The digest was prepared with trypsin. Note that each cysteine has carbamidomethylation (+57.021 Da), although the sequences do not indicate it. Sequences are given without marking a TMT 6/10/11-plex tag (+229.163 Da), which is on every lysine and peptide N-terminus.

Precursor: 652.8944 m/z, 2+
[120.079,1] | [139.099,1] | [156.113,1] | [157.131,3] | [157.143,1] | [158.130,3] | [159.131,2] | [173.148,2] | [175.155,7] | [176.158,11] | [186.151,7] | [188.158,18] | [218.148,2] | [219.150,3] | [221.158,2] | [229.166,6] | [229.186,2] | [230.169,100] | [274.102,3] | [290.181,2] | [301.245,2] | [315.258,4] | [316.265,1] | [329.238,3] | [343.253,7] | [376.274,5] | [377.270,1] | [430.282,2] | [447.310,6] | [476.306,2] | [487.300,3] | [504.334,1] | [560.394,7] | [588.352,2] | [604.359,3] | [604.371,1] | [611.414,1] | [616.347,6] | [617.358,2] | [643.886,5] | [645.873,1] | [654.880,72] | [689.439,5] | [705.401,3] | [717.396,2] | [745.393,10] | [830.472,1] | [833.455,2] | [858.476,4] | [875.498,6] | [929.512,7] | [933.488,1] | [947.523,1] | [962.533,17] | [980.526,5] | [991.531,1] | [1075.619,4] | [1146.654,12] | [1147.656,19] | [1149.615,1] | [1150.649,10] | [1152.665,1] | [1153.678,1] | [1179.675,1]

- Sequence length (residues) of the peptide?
  Peptide length = 8 residues.

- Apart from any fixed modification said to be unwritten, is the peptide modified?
  No, none to report.

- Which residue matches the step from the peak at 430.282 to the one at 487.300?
  The distance between the peaks is 57.018, which fits the residue mass of glycine (G), 57.021.

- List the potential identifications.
  - LSGEELAK	near certain, 99%

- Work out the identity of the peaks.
  - tag ion, 230.17
- internal SGE, 274.10
- a1, 315.26
- b1, 343.25
- y1, 376.27
- b2, 430.28
- y2, 447.31
- b3, 487.30
- y3, 560.39
- a4, 588.35
- b4, 616.35
- precursor-H2O^2+, 643.89
- y4, 689.44
- a5, 717.40
- b5, 745.39
- b6, 858.48
- y6, 875.50
- b7, 929.51
- y7, 962.53

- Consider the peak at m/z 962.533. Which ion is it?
  m/z 962.533 corresponds to y7, i.e. the last 7 residues (SGEELAK), charge 1+.